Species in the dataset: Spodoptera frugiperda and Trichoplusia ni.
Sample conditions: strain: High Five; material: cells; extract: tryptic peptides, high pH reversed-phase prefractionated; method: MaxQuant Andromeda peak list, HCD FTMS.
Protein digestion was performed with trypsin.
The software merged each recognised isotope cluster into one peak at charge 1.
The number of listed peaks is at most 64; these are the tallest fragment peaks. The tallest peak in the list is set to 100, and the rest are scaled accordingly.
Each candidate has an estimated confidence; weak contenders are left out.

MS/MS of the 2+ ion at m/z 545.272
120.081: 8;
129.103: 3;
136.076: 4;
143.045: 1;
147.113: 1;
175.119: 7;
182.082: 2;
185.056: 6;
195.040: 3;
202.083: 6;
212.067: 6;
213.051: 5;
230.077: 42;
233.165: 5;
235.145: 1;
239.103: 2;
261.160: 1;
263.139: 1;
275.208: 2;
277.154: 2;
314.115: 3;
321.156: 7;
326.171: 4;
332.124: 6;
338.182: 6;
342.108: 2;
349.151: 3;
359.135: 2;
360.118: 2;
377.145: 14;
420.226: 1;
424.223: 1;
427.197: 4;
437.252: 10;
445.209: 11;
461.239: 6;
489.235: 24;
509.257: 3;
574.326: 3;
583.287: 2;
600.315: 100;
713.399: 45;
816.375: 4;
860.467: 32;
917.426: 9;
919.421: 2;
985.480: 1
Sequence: DNFIYVYR (confident, 99%)
Chemical formula: C52H72N12O14
Theoretical neutral mass: 1088.5291 Da
Cleavages seen: 6 of 7
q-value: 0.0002
Precursor neutral mass: 1088.529 Da
Order not fixed by the main ion series: D1-N2
Marked peaks:
120.081: 8 Imm-F;
129.103: 3 ?;
136.076: 4 Imm-Y;
143.045: 1 ?;
147.113: 1 ?;
175.119: 7 y1;
182.082: 2 ?;
185.056: 6 ?;
195.040: 3 ?;
202.083: 6 a2;
212.067: 6 b2-18;
213.051: 5 b2-17;
230.077: 42 b2;
233.165: 5 internal FI-28;
235.145: 1 internal YV-28;
239.103: 2 ?;
261.160: 1 internal FI;
263.139: 1 internal YV;
275.208: 2 ?;
277.154: 2 internal IY;
314.115: 3 ?;
321.156: 7 y2-17;
326.171: 4 ?;
332.124: 6 ?;
338.182: 6 y2;
342.108: 2 ?;
349.151: 3 a3;
359.135: 2 b3-18;
360.118: 2 b3-17;
377.145: 14 b3;
420.226: 1 y3-17;
424.223: 1 internal FIY;
427.197: 4 ?;
437.252: 10 y3;
445.209: 11 ?;
461.239: 6 ?;
489.235: 24 ?;
509.257: 3 ?;
574.326: 3 ?;
583.287: 2 y4-17;
600.315: 100 y4;
713.399: 45 y5;
816.375: 4 ?;
860.467: 32 y6;
917.426: 9 ?;
919.421: 2 ?;
985.480: 1 ?